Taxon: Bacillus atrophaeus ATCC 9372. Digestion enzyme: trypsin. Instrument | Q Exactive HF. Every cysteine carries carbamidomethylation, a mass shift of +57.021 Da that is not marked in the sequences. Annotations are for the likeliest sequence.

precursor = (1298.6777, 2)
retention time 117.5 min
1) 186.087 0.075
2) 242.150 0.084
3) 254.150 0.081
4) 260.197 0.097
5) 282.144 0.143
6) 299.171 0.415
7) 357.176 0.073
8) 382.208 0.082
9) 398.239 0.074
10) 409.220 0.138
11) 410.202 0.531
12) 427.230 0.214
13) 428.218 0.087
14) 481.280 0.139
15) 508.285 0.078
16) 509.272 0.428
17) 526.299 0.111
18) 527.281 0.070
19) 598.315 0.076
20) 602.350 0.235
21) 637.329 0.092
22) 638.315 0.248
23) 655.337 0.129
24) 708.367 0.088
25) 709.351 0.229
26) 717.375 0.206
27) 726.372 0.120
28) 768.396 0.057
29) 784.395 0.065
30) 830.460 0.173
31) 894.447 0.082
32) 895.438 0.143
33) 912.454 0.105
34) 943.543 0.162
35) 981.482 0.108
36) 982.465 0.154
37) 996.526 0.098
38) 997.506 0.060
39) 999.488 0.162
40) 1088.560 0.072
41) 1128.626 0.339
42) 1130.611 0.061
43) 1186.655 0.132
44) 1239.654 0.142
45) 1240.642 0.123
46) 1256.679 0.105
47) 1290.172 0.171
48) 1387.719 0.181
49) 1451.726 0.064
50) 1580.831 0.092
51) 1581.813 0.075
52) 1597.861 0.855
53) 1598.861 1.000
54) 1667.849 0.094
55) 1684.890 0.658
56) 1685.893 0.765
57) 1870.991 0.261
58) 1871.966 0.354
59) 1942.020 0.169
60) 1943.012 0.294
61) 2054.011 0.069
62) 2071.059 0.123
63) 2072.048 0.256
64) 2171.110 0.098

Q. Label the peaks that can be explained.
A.
| m/z | ion |
|---|---|
| 260.197 | y2 +LK |
| 602.350 | y5 +NEV |
| 717.375 | y6 +D |
| 830.460 | y7 +L |
| 943.543 | y8 +L |
| 1128.626 | y10 +GQ |
| 1256.679 | y11 +Q |
| 1387.719 | y12 +M |
| 1597.861 | y14 +PL |
| 1684.890 | y15 +S |
| 1870.991 | y16 +W |
| 1942.020 | y17 +A |
| 2071.059 | y18 +E |
| 186.087 | b2 +QG |
| 299.171 | b3 +I |
| 427.230 | b4 +Q |
| 526.299 | b5 +V |
| 655.337 | b6 +E |
| 726.372 | b7 +A |
| 912.454 | b8 +W |
| 999.488 | b9 +S |
| 1239.654 | y11-NH3 |
| 1580.831 | y14-NH3 |
| 1667.849 | y15-NH3 |
| 2054.011 | y18-NH3 |
| 282.144 | b3-NH3 |
| 409.220 | b4-H2O |
| 410.202 | b4-NH3 |
| 508.285 | b5-H2O |
| 509.272 | b5-NH3 |
| 637.329 | b6-H2O |
| 638.315 | b6-NH3 |
| 708.367 | b7-H2O |
| 709.351 | b7-NH3 |
| 894.447 | b8-H2O |
| 895.438 | b8-NH3 |
| 981.482 | b9-H2O |
| 982.465 | b9-NH3 |
| 1290.172 | prec-NH3^2+ |
| 242.150 | int IQ |
| 357.176 | int QVE |
| 398.239 | int GIQV |
| 1598.861 | y14 iso1 |
| 1685.893 | y15 iso1 |
| 1943.012 | y17 iso1 |
| 2072.048 | y18 iso1 |

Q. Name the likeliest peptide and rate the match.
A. QGIQVEAWSPLMQGQLLDNEVLK (near certain)

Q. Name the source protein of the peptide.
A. Glyoxal/methylglyoxal reductase (BATR1942_14645, A0ABM5M157), residues 182 to 204.

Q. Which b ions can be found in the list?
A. b2, b3, b4, b5, b6, b7, b8 and b9.

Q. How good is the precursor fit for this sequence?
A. Theoretical m/z = 1298.6756, thus error = +1.6 ppm.

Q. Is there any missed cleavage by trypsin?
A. No.